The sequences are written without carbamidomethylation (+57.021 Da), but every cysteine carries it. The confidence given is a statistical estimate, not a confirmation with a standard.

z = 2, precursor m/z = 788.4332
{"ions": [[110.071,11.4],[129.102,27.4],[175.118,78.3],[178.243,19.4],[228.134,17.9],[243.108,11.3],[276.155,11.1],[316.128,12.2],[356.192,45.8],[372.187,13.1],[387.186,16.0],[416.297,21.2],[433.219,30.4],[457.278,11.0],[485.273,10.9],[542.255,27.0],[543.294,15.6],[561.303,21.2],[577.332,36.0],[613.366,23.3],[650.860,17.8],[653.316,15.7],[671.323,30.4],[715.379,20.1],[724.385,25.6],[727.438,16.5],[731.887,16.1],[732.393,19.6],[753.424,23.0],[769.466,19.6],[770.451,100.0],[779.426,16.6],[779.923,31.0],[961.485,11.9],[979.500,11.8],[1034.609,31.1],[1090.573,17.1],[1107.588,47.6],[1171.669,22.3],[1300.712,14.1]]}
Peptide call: INQIPRPSKHEEK (near certain, 99%)
Mods: none
Formula: C68H114N22O21
Precursor mass error: -0.7 ppm
Backbone bonds with an ion: 8 of 12
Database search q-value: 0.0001
Residues whose order the peaks leave open: P5-K9
Fragment ions: 276.155 (y2), 542.255 (y4), 1107.588 (y9), 731.887 (y12^2+), 228.134 (b2), 356.192 (b3), 1034.609 (b9), 1171.669 (b10), 1300.712 (b11), 650.860 (b11^2+), 715.379 (b12^2+), 129.102 (y1-H2O), 387.186 (y3-H2O), 577.332 (b10-H2O^2+), 779.426 (precursor-H2O^2+), 779.923 (precursor-NH3^2+), 243.108 (int(NQ)), 110.071 (immonium H), 732.393 (y12^2+ iso1)

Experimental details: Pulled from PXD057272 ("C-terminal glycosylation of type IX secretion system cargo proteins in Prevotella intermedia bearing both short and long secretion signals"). The sample was sourced from Prevotella intermedia ATCC 25611 = DSM 20706. The sample: strain: ATCC 25611; medium: brain-heart infusion and tryptic soy broth with hemin, vitamin K and cysteine; time: 24 h growth. Cleavage enzyme: trypsin. The data come from Orbitrap Fusion Lumos.